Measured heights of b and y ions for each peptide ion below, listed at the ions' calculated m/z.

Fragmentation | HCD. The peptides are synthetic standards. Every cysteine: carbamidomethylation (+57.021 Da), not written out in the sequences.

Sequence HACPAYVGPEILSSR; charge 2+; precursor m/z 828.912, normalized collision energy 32
(175.119 60) <y_1+>
(209.103 609) <b_2+>
(349.183 30) <y_3+>
(369.134 300) <b_3+>
(462.267 30) <y_4+>
(537.224 50) <b_5+>
(575.351 60) <y_5+>
(644.848 50) <y_12++>
(700.287 80) <b_6+>
(724.864 100) <y_13++>
(799.356 90) <b_7+>
(801.446 110) <y_7+>
(856.377 20) <b_8+>
(858.468 430) <y_8+>
(957.536 260) <y_9+>
(1082.472 30) <b_10+>
(1120.600 150) <y_10+>
(1191.637 90) <y_11+>
(1195.556 280) <b_11+>
(1288.690 999) <y_12+>
(1448.720 440) <y_13+>
(1519.757 130) <y_14+>

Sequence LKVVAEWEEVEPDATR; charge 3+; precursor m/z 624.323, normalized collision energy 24
(175.119 20) <y_1+>
(242.186 30) <b_2+>
(276.167 40) <y_2+>
(280.145 320) <y_5++>
(341.255 20) <b_3+>
(344.667 20) <y_6++>
(347.204 50) <y_3+>
(394.201 20) <y_7++>
(413.745 10) <b_7++>
(440.323 70) <b_4+>
(458.722 10) <y_8++>
(462.231 60) <y_4+>
(478.266 40) <b_8++>
(511.360 40) <b_5+>
(523.243 10) <y_9++>
(542.787 160) <b_9++>
(559.283 999) <y_5+>
(616.283 30) <y_10++>
(640.403 110) <b_6+>
(656.843 90) <b_11++>
(688.326 360) <y_6+>
(716.323 10) <y_12++>
(787.394 160) <y_7+>
(826.482 80) <b_7+>
(916.437 120) <y_8+>
(955.525 80) <b_8+>
(1045.480 30) <y_9+>
(1084.567 240) <b_9+>
(1183.636 100) <b_10+>
(1312.678 90) <b_11+>

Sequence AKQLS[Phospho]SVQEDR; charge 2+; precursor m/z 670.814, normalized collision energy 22
(175.119 779) <y_1+>
(200.139 999) <b_2+>
(290.146 589) <y_2+>
(328.198 619) <b_3+>
(419.188 460) <y_3+>
(441.282 679) <b_4+>
(547.247 699) <y_4+>
(571.248 539) <y_9++>
(635.295 589) <y_10++>
(646.315 220) <y_5+>
(733.348 909) <y_6+>
(794.381 210) <b_7+>
(900.346 949) <y_7+>
(1013.430 490) <y_8+>
(1051.482 260) <b_9+>
(1141.489 280) <y_9+>
(1166.509 380) <b_10+>

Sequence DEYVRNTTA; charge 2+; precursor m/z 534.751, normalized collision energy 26
(191.103 280) <y_2+>
(245.077 999) <b_2+>
(292.150 20) <y_3+>
(389.180 20) <b_6++>
(406.193 20) <y_4+>
(408.140 320) <b_3+>
(412.717 130) <y_7++>
(439.704 150) <b_7++>
(490.228 40) <b_8++>
(507.209 50) <b_4+>
(562.294 470) <y_5+>
(661.363 589) <y_6+>
(663.310 90) <b_5+>
(777.353 100) <b_6+>
(824.426 909) <y_7+>
(878.400 300) <b_7+>
(979.448 60) <b_8+>

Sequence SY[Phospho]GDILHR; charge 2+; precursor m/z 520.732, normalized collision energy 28
(175.119 330) <y_1+>
(312.178 400) <y_2+>
(331.069 440) <b_2+>
(355.701 80) <y_6++>
(388.090 80) <b_3+>
(425.262 509) <y_3+>
(477.216 230) <y_7++>
(503.117 410) <b_4+>
(538.346 340) <y_4+>
(616.201 80) <b_5+>
(653.373 170) <y_5+>
(710.394 999) <y_6+>
(729.286 20) <b_6+>
(866.344 80) <b_7+>
(953.424 80) <y_7+>

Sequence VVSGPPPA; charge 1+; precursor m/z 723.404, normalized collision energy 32
(187.108 110) <y_2+>
(199.144 40) <b_2+>
(284.160 589) <y_3+>
(343.198 30) <b_4+>
(381.213 999) <y_4+>
(438.235 140) <y_5+>
(440.250 80) <b_5+>
(525.267 90) <y_6+>
(537.303 50) <b_6+>
(634.356 10) <b_7+>

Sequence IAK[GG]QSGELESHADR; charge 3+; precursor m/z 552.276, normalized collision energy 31
(175.119 380) <y_1+>
(185.128 270) <b_2+>
(249.625 140) <y_4++>
(290.146 80) <y_2+>
(293.141 220) <y_5++>
(357.662 90) <y_6++>
(361.183 260) <y_3+>
(414.204 260) <y_7++>
(414.714 80) <b_7++>
(427.266 480) <b_3+>
(478.725 60) <y_8++>
(498.242 380) <y_4+>
(507.236 210) <y_9++>
(550.752 739) <y_10++>
(585.274 719) <y_5+>
(614.781 579) <y_11++>
(714.317 480) <y_6+>
(735.850 999) <y_12++>
(771.369 999) <y_13++>
(827.401 230) <y_7+>
(828.421 250) <b_7+>
(956.443 80) <y_8+>
(1013.465 200) <y_9+>
(1100.497 330) <y_10+>
(1228.555 110) <y_11+>

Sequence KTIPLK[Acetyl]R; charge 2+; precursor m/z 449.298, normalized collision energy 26
(175.119 40) <y_1+>
(230.150 70) <b_2+>
(278.184 70) <y_4++>
(334.726 50) <y_5++>
(343.234 120) <b_3+>
(440.287 180) <b_4+>
(458.309 20) <y_3+>
(555.361 999) <y_4+>
(668.445 360) <y_5+>
(769.493 529) <y_6+>

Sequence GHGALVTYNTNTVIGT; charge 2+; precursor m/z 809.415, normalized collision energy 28
(120.066 70) <y_1+>
(177.087 98) <y_2+>
(195.088 169) <b_2+>
(252.109 42) <b_3+>
(290.171 267) <y_3+>
(323.146 127) <b_4+>
(389.239 42) <y_4+>
(436.230 239) <b_5+>
(457.230 28) <b_9++>
(490.287 28) <y_5+>
(507.754 127) <b_10++>
(535.299 549) <b_6+>
(564.775 84) <b_11++>
(615.299 999) <b_12++>
(636.346 211) <b_7+>
(664.833 169) <b_13++>
(705.378 14) <y_7+>
(721.375 56) <b_14++>
(749.886 28) <b_15++>
(799.410 183) <b_8+>
(913.453 169) <b_9+>
(1014.500 141) <b_10+>
(1128.543 113) <b_11+>
(1229.591 225) <b_12+>
(1328.659 492) <b_13+>
(1441.743 42) <b_14+>

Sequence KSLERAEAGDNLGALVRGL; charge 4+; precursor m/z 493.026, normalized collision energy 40
(132.102 20) <y_1+>
(189.123 20) <y_2+>
(216.134 20) <b_2+>
(279.192 100) <y_5++>
(345.224 200) <y_3+>
(407.725 70) <b_7++>
(443.243 80) <b_8++>
(444.293 949) <y_4+>
(458.261 10) <b_4+>
(471.754 90) <b_9++>
(529.267 490) <b_10++>
(557.377 739) <y_5+>
(586.289 729) <b_11++>
(614.362 30) <b_5+>
(628.414 460) <y_6+>
(642.831 20) <b_12++>
(671.341 60) <b_13++>
(685.436 999) <y_7+>
(814.442 70) <b_7+>
(885.479 20) <b_8+>
(942.500 30) <b_9+>
(1057.527 150) <b_10+>
(1171.570 40) <b_11+>

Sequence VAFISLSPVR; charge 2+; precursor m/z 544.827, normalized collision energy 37
(171.113 290) <b_2+>
(175.119 90) <y_1+>
(318.181 180) <b_3+>
(371.240 100) <y_3+>
(458.272 220) <y_4+>
(571.356 180) <y_5+>
(658.388 999) <y_6+>
(771.472 320) <y_7+>
(918.541 200) <y_8+>
(989.578 80) <y_9+>

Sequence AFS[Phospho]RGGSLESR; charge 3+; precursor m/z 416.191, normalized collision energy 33
(175.119 350) <y_1+>
(219.113 30) <b_2+>
(252.642 30) <y_4++>
(262.151 999) <y_2+>
(391.194 789) <y_3+>
(431.230 140) <y_8++>
(504.278 260) <y_4+>
(591.310 100) <y_5+>
(648.331 90) <y_6+>
(705.353 200) <y_7+>
(743.287 20) <b_7+>

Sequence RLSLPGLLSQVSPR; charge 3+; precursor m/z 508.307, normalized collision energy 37
(175.119 110) <y_1+>
(272.172 140) <y_2+>
(284.184 20) <b_5++>
(312.695 30) <b_6++>
(337.185 10) <y_6++>
(357.224 40) <b_3+>
(359.204 380) <y_3+>
(369.237 50) <b_7++>
(425.779 10) <b_8++>
(458.272 539) <y_4+>
(469.295 20) <b_9++>
(470.309 250) <b_4+>
(586.331 290) <y_5+>
(624.383 999) <b_6+>
(673.363 919) <y_6+>
(737.467 839) <b_7+>
(786.447 210) <y_7+>
(850.551 90) <b_8+>
(899.531 10) <y_8+>
(937.583 20) <b_9+>
(956.552 30) <y_9+>
(1065.641 20) <b_10+>